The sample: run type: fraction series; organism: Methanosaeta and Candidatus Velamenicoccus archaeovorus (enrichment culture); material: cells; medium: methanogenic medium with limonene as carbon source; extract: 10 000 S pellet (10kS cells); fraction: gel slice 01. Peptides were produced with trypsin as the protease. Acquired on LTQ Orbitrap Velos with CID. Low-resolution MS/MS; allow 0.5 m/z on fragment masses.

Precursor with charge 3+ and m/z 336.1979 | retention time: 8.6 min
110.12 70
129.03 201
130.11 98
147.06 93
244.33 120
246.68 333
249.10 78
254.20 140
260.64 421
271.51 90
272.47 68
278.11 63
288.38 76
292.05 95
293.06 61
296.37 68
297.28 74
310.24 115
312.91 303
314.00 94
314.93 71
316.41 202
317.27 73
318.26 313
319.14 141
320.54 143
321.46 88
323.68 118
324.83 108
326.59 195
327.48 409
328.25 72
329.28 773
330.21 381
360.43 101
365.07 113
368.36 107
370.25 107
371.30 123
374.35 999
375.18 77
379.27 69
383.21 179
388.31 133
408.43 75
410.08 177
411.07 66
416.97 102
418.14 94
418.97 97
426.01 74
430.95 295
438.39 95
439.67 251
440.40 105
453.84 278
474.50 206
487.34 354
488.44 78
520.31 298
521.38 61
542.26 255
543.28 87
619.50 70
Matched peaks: {"y1 +K": 147.06, "y3 +QL": 388.31, "y4 +V": 487.34, "y4 2+": 244.33, "y5 2+ +H": 312.91, "y7 2+ +PE": 426.01, "b2 +RP": 254.20, "b3 +E": 383.21, "b4 +H": 520.31, "b4 2+": 260.64, "b5 +V": 619.50, "b5 2+": 310.24, "b6 2+ +Q": 374.35, "b7 2+ +L": 430.95, "y3-H2O": 370.25, "y3-NH3": 371.30, "imm(H)": 110.12, "y4 isotope": 488.44, "b4 isotope": 521.38}
Putative peptide: RPEHVQLK
Match probability: 0.99
Elemental formula: C44H75N15O12 | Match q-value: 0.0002 | Observed mass: 1005.572 Da